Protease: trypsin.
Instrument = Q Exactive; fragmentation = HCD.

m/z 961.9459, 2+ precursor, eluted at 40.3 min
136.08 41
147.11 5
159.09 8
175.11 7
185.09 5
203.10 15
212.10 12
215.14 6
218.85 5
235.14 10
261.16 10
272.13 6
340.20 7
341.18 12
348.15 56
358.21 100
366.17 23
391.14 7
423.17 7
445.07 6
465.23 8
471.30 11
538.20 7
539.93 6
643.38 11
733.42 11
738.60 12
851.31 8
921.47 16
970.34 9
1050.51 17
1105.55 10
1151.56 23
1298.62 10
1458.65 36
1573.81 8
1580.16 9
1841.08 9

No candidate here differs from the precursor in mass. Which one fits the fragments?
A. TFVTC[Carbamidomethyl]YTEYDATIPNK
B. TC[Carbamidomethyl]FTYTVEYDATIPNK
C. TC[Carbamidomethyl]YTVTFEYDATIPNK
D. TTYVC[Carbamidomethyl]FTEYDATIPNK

Option D. How many b and y ions does each candidate match? 8 for A, 7 for B, 8 for C and 13 for D.

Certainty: near certain
Explained peaks: 136.08: Y immonium, 147.11: y1+, 175.11: a2+, 185.09: b2-H2O+, 203.10: b2+, 212.10: int PN, 215.14: int TI, 261.16: y2+, 340.20: y3-H2O+, 341.18: y3-NH3+, 348.15: b3-H2O+, 358.21: y3+, 366.17: b3+, 423.17: int YVC[Carbamidomethyl], 465.23: b4+, 471.30: y4+, 538.20: int C[Carbamidomethyl]FTE, 643.38: y6+, 921.47: y8+, 1050.51: y9+, 1151.56: y10+, 1298.62: y11+, 1458.65: y12+